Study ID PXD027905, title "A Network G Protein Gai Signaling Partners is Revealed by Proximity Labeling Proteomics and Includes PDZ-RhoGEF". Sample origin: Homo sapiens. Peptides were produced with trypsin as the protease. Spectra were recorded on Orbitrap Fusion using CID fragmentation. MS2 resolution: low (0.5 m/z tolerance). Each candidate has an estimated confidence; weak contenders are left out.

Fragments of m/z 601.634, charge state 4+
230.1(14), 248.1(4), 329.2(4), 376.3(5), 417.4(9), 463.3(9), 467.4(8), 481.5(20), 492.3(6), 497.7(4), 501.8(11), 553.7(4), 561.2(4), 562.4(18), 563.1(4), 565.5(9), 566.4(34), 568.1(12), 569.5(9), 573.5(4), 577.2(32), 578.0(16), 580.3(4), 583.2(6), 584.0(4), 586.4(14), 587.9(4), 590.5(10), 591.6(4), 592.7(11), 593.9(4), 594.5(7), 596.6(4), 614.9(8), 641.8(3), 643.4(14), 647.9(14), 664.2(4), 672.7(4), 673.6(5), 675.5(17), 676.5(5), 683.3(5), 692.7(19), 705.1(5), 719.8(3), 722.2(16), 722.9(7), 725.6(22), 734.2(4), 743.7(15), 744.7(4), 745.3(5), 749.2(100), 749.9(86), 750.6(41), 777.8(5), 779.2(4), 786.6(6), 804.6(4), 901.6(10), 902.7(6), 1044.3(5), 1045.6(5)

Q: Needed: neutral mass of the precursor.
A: Using (m/z − 1.00728) × 4, the mass is 2402.507 Da.

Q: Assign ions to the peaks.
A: 376.3 -> y1, 463.3 -> y2, 562.4 -> y3, 675.5 -> y4, 804.6 -> y5, 901.6 -> y6, 673.6 -> y8(2+), 722.2 -> y9(2+), 692.7 -> y12(3+), 329.2 -> b1, 417.4 -> b3(2+), 481.5 -> b4(2+), 573.5 -> b6(2+), 501.8 -> b7(3+), 577.2 -> b9(3+), 647.9 -> b11(3+), 676.5 -> y4 13C, 902.7 -> y6 13C

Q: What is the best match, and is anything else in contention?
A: (+229.16)-VFK(+229.16)QPSK(+229.16)PEIVSK(+229.16), 0.99

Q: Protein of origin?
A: CD166 antigen (ALCAM, Q13740), residues 130 to 142.

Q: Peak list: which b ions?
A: b1, b3, b4, b6, b7, b9 and b11.